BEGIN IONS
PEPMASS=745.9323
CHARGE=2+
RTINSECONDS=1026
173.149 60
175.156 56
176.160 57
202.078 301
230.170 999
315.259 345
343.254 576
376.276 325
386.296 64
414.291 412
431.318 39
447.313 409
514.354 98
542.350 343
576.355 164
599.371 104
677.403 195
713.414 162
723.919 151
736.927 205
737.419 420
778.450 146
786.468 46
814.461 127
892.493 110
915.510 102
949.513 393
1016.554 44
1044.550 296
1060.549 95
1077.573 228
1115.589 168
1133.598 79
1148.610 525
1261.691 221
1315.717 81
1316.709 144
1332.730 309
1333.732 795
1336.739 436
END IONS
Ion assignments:
| m/z | ion |
|---|---|
| 376.276 | y_1 |
| 447.313 | y_2 |
| 576.355 | y_3 |
| 677.403 | y_4 |
| 778.450 | y_5 |
| 892.493 | y_6 |
| 949.513 | y_7 |
| 1077.573 | y_8 |
| 1148.610 | y_9 |
| 343.254 | b_1 |
| 414.291 | b_2 |
| 542.350 | b_3 |
| 599.371 | b_4 |
| 713.414 | b_5 |
| 814.461 | b_6 |
| 915.510 | b_7 |
| 1044.550 | b_8 |
| 1115.589 | b_9 |
| 1060.549 | y_8-NH3 |
| 315.259 | a_1 |
| 386.296 | a_2 |
| 514.354 | a_3 |
| 786.468 | a_6 |
| 1016.554 | a_8 |
| 736.927 | precursor-H2O++ |
| 737.419 | precursor-NH3++ |
| 230.170 | intact tag |
Top candidate: (+229.16)-IAQGNTTEAK(+229.16)
How sure: 99%
Formula: C58[13C]8H113N15[15N]2O21 | Error: -0.4 ppm | Backbone bonds with an ion: 9 of 9 | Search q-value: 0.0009 | Protein match: Ancillary SecYEG translocon subunit/Cell division coordinator CpoB TPR domain-containing protein (EG352_05770, A0AAD0YVA3) | Order not fixed by the main ion series: none

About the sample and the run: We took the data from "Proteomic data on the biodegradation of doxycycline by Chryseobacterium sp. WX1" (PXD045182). Species sampled: Chryseobacterium sp. P567. Recorded for this sample: strain: WX1; material: cells; time: 24 h; medium: doxycycline degradation medium. The digestion used trypsin. For these measurements the instrument was Orbitrap Exploris 480 and fragmentation was done by HCD.